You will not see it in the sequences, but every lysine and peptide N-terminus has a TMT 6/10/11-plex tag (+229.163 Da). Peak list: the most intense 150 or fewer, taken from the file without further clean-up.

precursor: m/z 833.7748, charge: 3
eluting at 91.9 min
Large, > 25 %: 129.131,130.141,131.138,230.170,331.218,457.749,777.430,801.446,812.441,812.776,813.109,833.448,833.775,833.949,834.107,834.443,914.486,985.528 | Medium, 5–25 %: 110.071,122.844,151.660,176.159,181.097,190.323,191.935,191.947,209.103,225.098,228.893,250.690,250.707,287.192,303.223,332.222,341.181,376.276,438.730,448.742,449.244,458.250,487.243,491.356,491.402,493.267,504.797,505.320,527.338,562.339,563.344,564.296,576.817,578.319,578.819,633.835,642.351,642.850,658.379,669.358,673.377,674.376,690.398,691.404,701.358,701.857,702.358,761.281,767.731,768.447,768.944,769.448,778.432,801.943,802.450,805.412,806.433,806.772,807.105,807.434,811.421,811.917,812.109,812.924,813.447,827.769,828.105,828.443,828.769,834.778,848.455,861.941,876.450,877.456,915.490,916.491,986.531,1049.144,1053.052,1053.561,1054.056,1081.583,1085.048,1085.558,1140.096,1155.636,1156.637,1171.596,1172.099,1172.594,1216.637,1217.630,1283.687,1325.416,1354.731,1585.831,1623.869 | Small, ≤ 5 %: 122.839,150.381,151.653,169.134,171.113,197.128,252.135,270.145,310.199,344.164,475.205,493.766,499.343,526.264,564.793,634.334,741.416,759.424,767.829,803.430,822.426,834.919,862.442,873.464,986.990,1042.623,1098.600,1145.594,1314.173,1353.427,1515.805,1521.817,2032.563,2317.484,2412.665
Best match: TPVMM(ox)APTAAQGLAHSQGEK (confidence 60%); else TPVM(ox)MAPTAAQGLAHSQGEK (confidence 40%)
The doubt is over which residue is modified.
Observed mass: 2498.303 Da
Assignments for the first candidate:
- y1, 376.276
- y2, 505.320
- y3, 562.339
- y4, 690.398
- y5, 777.430
- y6, 914.486
- y6^2, 457.749
- y7, 985.528
- y7^2, 493.267
- y8, 1098.600
- y9, 1155.636
- y9^2, 578.319
- y10, 1283.687
- y10^2, 642.351
- y11, 1354.731
- y14, 1623.869
- y14^2, 812.441
- y17^2, 986.990
- y19^2, 1085.048
- b1, 331.218
- b3, 527.338
- b4, 658.379
- b5, 805.412
- b6, 876.450
- b9, 1145.594
- b10, 1216.637
- b14, 1585.831
- b15^2, 861.941
- y4-NH3, 673.377
- y5-H2O, 759.424
- y6-H2O^2, 448.742
- y8-NH3, 1081.583
- y10-NH3^2, 633.835
- y11-NH3^2, 669.358
- y14-H2O^2, 803.430
- y19-CH4SO^2, 1053.052
- b5-CH4SO, 741.416
- a1, 303.223
- a3, 499.343
- a6, 848.455
- parent-H2O^3, 827.769
- parent-NH3^3, 828.105
- parent^3, 833.775
- internal PV-CO, 169.134
- internal GL, 171.113
- internal PV, 197.128
- internal AH, 209.103
- internal HS, 225.098
- internal APT-H2O, 252.135
- internal APT, 270.145
- internal APTA, 341.181
- internal PVMM(ox), 475.205
- internal PTAAQG, 526.264
- imm H, 110.071
- cleaved tag, 230.170
- tag reporter, 129.131
- tag reporter, 130.141
- tag reporter, 131.138
- b1 13C, 332.222
- y6-H2O^2 13C, 449.244
- y6^2 13C, 458.250
- y7^2 13C, 493.766
- y3 13C, 563.344
- y9^2 13C, 578.819
- y10-NH3^2 13C, 634.334
- y10^2 13C, 642.850
- y4 13C, 691.404
- y5 13C, 778.432
- parent-NH3^3 13C, 828.443
- parent^3 13C, 834.107
- parent^3 13C2, 834.443
- parent^3 13C3, 834.778
- b15^2 13C, 862.442
- b6 13C, 877.456
- y6 13C, 915.490
- y6 13C2, 916.491
- y7 13C, 986.531
- y19-CH4SO^2 13C, 1053.561
- y19-CH4SO^2 13C2, 1054.056
- y19^2 13C, 1085.558
- y9 13C, 1156.637
- b10 13C, 1217.630

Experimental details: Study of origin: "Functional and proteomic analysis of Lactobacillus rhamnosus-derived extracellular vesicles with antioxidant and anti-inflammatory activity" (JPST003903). The sample was obtained from Lacticaseibacillus rhamnosus. Sample conditions: strain: BS-Pro-8 (KCTC 15876BP); material: bacterial vesicles (extracellular vesicles and cell-derived vesicles, pooled); method: TMT 6-plex, nano-LC C18, Orbitrap Exploris 480; tmt channels: extracellular vesicles and cell-derived vesicles. Proteins were cut into peptides with trypsin. How were the ions fragmented? By HCD.